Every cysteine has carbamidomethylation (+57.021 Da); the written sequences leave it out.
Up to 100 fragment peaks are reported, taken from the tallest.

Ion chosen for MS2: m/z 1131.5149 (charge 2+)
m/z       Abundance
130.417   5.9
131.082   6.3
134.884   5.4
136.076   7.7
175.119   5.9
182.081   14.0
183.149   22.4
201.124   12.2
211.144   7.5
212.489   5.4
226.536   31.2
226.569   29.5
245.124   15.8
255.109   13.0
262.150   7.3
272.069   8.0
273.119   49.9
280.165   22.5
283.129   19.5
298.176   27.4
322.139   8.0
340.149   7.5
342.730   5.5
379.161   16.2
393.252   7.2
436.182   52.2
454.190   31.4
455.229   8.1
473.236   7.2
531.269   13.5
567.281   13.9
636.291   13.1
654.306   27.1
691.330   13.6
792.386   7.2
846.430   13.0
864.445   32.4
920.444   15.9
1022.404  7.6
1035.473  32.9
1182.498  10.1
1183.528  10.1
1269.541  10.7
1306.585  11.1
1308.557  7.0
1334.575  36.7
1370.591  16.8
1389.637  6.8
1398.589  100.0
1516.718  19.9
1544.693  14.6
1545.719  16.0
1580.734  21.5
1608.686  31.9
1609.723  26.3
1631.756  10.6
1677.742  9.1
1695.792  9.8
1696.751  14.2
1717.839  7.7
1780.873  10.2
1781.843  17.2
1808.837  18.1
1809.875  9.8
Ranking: {"IYREETQDM(ox)SEPISIGGGTY": "confident"}
Modifications: oxidation on M9
Formula: C96H148N24O37S
Matched intensity: 62%
Bond coverage: 13 of 19
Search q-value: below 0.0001
From protein: Dipeptidase, putative (Ferpe_1227, H9UCS2)
Position in protein: 394-413
Organism: Fervidobacterium pennivorans
Measured neutral mass: 2261.015 Da
Order taken from the database: I1-E5, P12-I13
Assignments: immonium Y 136.076, y1 182.081, internal PI-CO 183.149, internal IS 201.124, internal PI 211.144, internal GGGT 273.119, internal PIS-H2O 280.165, y2 283.129, internal PIS 298.176, y3-H2O 322.139, y3 340.149, y4-H2O 379.161, y5-H2O 436.182, y5 454.190, y6 567.281, y7-H2O 636.291, y7 654.306, b5 691.330, b6 792.386, y9-H2O 846.430, y9 864.445, b7 920.444, b8 1035.473, b9 1182.498, b10 1269.541, b11-CH4SO 1334.575, a11 1370.591, b11 1398.589, b14-CH4SO 1631.756, b14-H2O 1677.742, b15 1808.837

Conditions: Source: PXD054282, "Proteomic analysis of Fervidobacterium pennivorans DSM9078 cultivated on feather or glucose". The sample derives from Fervidobacterium pennivorans DSM 9078. Experimental condition: strain: DSM 9078; genome: CP003260. The protease here was trypsin. For these measurements the instrument was Orbitrap Exploris 480.